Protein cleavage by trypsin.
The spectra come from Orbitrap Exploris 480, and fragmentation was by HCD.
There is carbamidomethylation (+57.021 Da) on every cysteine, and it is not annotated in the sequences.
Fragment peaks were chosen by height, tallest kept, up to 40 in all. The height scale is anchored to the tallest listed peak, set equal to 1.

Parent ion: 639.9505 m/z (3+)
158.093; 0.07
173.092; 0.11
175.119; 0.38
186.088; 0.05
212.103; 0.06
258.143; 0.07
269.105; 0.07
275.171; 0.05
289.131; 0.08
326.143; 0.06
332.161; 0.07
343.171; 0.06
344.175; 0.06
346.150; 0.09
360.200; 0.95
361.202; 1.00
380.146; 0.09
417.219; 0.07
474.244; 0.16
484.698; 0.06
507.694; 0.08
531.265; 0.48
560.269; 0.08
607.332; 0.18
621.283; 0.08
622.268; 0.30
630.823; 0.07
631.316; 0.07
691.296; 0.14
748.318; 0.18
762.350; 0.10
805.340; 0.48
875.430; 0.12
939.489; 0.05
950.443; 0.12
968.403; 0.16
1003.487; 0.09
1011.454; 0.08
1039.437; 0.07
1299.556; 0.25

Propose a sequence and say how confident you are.
  ATGTCKPYAYGGCGGGANR (confidence 99%)

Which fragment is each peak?
- y1, 175.119
- y3, 360.200
- y4, 417.219
- y5, 474.244
- y6, 531.265
- y7, 691.296
- y7²⁺, 346.150
- y8, 748.318
- y9, 805.340
- y10, 968.403
- y11, 1039.437
- y13, 1299.556
- b2, 173.092
- b9, 950.443
- y1-NH3, 158.093
- y3-NH3, 343.171
- b3-H2O, 212.103
- int AN, 186.088
- int CK, 289.131
- int PYA, 332.161